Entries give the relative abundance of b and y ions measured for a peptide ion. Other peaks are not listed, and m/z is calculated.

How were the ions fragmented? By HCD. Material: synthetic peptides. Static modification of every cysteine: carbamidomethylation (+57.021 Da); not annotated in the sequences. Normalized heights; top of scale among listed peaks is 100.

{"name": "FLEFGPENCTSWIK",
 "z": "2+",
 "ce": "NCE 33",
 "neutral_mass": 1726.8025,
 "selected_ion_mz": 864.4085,
 "mz_values": [147.113, 260.197, 261.160, 390.202, 446.276, 533.308, 567.766, 596.277, 634.356, 794.387, 908.429, 1037.472, 1134.525, 1191.546, 1338.615, 1467.657],
 "intensity_values": [28, 19, 100, 39, 14, 15, 35, 12, 12, 21, 31, 11, 68, 91, 40, 20],
 "ann": ["y1", "y2", "b2", "b3", "y3", "y4", "y9++", "y10++", "y5", "y6", "y7", "y8", "y9", "y10", "y11", "y12"]}

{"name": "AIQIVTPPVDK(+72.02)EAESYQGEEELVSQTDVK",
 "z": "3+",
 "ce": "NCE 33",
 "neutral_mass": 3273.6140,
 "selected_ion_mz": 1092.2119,
 "mz_values": [147.113, 246.181, 313.187, 426.271, 462.256, 525.340, 626.387, 677.346, 776.415, 1018.542, 1325.124, 1333.648],
 "intensity_values": [23, 12, 100, 43, 14, 16, 17, 72, 33, 22, 22, 22],
 "ann": ["y1", "y2", "b3", "b4", "y4", "b5", "b6", "y6", "y7", "y9", "y23++", "y12"]}

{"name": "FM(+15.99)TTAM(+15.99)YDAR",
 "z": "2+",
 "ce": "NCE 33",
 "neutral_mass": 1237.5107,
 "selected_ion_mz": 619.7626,
 "mz_values": [175.119, 246.156, 295.111, 524.246, 671.282, 742.319, 843.367, 944.414],
 "intensity_values": [40, 96, 47, 19, 24, 29, 25, 100],
 "ann": ["y1", "y2", "b2", "y4", "y5", "y6", "y7", "y8"]}

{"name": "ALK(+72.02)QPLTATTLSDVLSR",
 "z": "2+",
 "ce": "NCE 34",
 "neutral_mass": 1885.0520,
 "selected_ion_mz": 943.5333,
 "mz_values": [175.119, 185.128, 262.151, 375.235, 385.245, 474.303, 496.275, 513.303, 549.314, 589.330, 610.356, 676.362, 789.446, 890.494, 991.542, 1062.579, 1163.627, 1276.711, 1373.763, 1501.822, 1701.938],
 "intensity_values": [9, 4, 3, 4, 39, 15, 1, 3, 1, 3, 1, 6, 4, 8, 13, 18, 20, 6, 100, 12, 1],
 "ann": ["y1", "b2", "y2", "y3", "b3", "y4", "y9++", "b4", "b10++", "y5", "b5", "y6", "y7", "y8", "y9", "y10", "y11", "y12", "y13", "y14", "y15"]}

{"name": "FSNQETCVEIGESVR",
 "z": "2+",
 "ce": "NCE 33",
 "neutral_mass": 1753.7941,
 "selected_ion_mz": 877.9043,
 "mz_values": [175.119, 235.108, 274.187, 349.151, 361.219, 477.209, 490.262, 547.283, 606.252, 660.367, 789.410, 888.479, 1048.509, 1149.557, 1278.599, 1406.658, 1520.701],
 "intensity_values": [27, 9, 8, 7, 20, 8, 5, 64, 5, 45, 55, 32, 54, 100, 57, 13, 5],
 "ann": ["y1", "b2", "y2", "b3", "y3", "b4", "y4", "y5", "b5", "y6", "y7", "y8", "y9", "y10", "y11", "y12", "y13"]}

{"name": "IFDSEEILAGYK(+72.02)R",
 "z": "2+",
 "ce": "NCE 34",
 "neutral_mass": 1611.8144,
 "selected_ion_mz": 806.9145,
 "mz_values": [175.119, 261.160, 375.235, 376.187, 463.219, 538.298, 592.261, 595.320, 666.357, 721.304, 779.441, 834.388, 892.525, 1021.568, 1150.610, 1237.642, 1352.669, 1499.738],
 "intensity_values": [35, 23, 9, 15, 4, 13, 5, 68, 94, 15, 100, 4, 51, 49, 27, 42, 74, 15],
 "ann": ["y1", "b2", "y2", "b3", "b4", "y3", "b5", "y4", "y5", "b6", "y6", "b7", "y7", "y8", "y9", "y10", "y11", "y12"]}

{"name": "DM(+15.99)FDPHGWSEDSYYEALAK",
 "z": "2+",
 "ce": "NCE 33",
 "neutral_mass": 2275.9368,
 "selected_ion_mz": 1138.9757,
 "mz_values": [147.113, 218.150, 263.070, 331.234, 402.271],
 "intensity_values": [51, 100, 53, 36, 30],
 "ann": ["y1", "y2", "b2", "y3", "y4"]}

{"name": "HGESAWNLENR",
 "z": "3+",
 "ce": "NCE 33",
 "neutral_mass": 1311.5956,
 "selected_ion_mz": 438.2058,
 "mz_values": [175.119, 195.088, 241.603, 266.148, 289.162, 324.130, 334.643, 391.664, 411.162, 418.204, 448.206, 482.199, 531.289, 645.331, 668.279, 782.322, 831.411, 895.406],
 "intensity_values": [34, 39, 1, 2, 85, 28, 4, 1, 38, 79, 1, 100, 78, 85, 23, 18, 5, 1],
 "ann": ["y1", "b2", "b5++", "y4++", "y2", "b3", "b6++", "b7++", "b4", "y3", "b8++", "b5", "y4", "y5", "b6", "b7", "y6", "b8"]}

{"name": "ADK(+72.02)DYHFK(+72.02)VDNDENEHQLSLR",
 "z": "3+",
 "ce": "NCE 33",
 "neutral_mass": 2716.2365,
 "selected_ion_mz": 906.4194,
 "mz_values": [175.119, 288.203, 375.235, 377.222, 387.187, 441.743, 488.319, 498.765, 502.214, 563.286, 616.378, 620.799, 677.821, 735.334, 753.437, 802.337, 882.479, 949.405, 958.461, 996.522, 1026.990, 1108.522, 1125.565, 1149.521, 1240.592, 1248.589, 1354.635, 1363.616, 1469.661, 1768.846],
 "intensity_values": [91, 29, 65, 65, 41, 17, 77, 23, 35, 39, 100, 25, 28, 34, 100, 62, 32, 55, 20, 43, 48, 28, 24, 61, 28, 36, 28, 23, 51, 18],
 "ann": ["y1", "y2", "y3", "y6++", "b3", "y7++", "y4", "y8++", "b4", "y9++", "y5", "y10++", "y11++", "y12++", "y6", "b6", "y7", "b7", "y15++", "y8", "y16++", "y17++", "y9", "b8", "y10", "b9", "y11", "b10", "y12", "y14"]}

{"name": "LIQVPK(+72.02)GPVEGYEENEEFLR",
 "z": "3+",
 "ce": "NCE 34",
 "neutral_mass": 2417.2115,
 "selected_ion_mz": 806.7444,
 "mz_values": [175.119, 227.175, 288.203, 355.234, 435.271, 454.302, 564.314, 693.357, 807.400, 808.493, 936.442, 982.965, 1065.485, 1228.548, 1285.570, 1414.612, 1667.755],
 "intensity_values": [73, 33, 24, 100, 36, 26, 32, 23, 88, 16, 60, 18, 63, 19, 60, 47, 19],
 "ann": ["y1", "b2", "y2", "b3", "y3", "b4", "y4", "y5", "y6", "b7", "y7", "y16++", "y8", "y9", "y10", "y11", "y14"]}

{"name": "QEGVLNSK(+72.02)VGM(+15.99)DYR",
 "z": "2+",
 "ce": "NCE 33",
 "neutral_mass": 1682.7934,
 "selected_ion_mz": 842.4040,
 "mz_values": [175.119, 258.108, 315.130, 338.182, 414.198, 453.209, 641.325, 657.266, 756.334, 956.451, 1043.483, 1157.526, 1270.610, 1369.678, 1426.699],
 "intensity_values": [25, 24, 30, 100, 18, 8, 4, 51, 36, 17, 31, 46, 33, 4, 15],
 "ann": ["y1", "b2", "b3", "y2", "b4", "y3", "b6", "y5", "y6", "y7", "y8", "y9", "y10", "y11", "y12"]}

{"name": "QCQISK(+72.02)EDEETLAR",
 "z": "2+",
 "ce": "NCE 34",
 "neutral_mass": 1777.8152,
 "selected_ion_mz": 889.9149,
 "mz_values": [175.119, 246.156, 589.330, 718.373, 833.400, 962.443, 1162.559, 1249.591, 1362.675, 1490.733],
 "intensity_values": [29, 13, 10, 23, 25, 41, 28, 100, 28, 12],
 "ann": ["y1", "y2", "y5", "y6", "y7", "y8", "y9", "y10", "y11", "y12"]}